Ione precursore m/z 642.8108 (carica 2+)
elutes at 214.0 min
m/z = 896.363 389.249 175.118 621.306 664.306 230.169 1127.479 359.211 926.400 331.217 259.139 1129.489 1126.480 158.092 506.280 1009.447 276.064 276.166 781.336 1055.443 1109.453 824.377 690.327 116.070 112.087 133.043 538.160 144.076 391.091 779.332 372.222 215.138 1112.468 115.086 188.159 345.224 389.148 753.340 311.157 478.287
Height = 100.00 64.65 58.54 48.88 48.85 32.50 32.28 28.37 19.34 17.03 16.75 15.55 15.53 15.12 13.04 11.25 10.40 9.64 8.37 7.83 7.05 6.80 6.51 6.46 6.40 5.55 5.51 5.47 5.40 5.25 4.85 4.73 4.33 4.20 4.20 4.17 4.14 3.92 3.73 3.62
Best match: (tmt)-EFDC(cam)DLTR, confident, 99%
Elemental formula: C51[13C]4H86N13[15N]O19S
Theoretical neutral mass: 1283.6019 Da
Explained intensity: 82%
Protein match: IQ motif and ubiquitin-like domain-containing protein (CHLRE_12g502000v5, A0A2K3D359)
Protein positions: 594-601
Organism: Chlamydomonas reinhardtii
Order taken from the database: none
Fragment assignments: {"112.087": "immonium R-NH3", "133.043": "immonium C(cam)", "158.092": "y(1)-NH3", "175.118": "y(1)", "215.138": "internal LT", "230.169": "tag ion", "259.139": "y(2)-NH3", "276.064": "internal DC(cam)", "276.166": "y(2)", "331.217": "a(1)", "359.211": "b(1)", "372.222": "y(3)-NH3", "389.148": "internal C(cam)DL", "389.249": "y(3)", "391.091": "internal DC(cam)D", "478.287": "a(2)", "506.280": "b(2)", "538.160": "internal FDC(cam)D", "621.306": "b(3)", "664.306": "y(5)", "753.340": "a(4)", "779.332": "y(6)", "781.336": "b(4)", "896.363": "b(5)", "926.400": "y(7)", "1009.447": "b(6)"}

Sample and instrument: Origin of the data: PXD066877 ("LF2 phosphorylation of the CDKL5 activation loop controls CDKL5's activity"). Sample species: Chlamydomonas reinhardtii. Proteolysis was carried out with trypsin. Peptides were fragmented with HCD.